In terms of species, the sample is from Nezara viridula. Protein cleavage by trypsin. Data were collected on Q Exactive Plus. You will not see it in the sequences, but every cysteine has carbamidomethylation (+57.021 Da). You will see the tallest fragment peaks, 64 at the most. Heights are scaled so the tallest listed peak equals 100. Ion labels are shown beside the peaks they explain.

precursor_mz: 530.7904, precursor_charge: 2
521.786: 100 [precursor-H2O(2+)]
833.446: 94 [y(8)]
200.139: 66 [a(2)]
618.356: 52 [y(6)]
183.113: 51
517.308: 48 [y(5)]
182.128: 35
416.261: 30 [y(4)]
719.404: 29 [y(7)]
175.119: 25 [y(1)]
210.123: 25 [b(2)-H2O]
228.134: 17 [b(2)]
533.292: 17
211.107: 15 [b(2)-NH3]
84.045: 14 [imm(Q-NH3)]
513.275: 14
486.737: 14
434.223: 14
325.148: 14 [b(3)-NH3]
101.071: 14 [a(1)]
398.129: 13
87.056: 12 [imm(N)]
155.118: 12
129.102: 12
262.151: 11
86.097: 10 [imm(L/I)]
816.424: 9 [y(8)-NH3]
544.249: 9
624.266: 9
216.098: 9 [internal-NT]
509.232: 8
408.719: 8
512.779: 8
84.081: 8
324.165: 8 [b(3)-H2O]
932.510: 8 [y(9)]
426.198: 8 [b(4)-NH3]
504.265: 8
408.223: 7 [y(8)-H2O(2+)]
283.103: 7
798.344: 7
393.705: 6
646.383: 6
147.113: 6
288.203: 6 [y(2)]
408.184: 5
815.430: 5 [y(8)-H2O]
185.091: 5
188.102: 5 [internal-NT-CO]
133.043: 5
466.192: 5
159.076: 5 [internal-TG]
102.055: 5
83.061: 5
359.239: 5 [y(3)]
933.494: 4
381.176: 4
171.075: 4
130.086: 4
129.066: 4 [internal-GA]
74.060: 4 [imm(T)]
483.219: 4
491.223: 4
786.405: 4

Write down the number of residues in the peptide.
10 residues long.

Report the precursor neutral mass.
1059.566 Da, from (m/z − 1.00728) × 2.

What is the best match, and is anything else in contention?
QVNTTTGALR, very high, 99%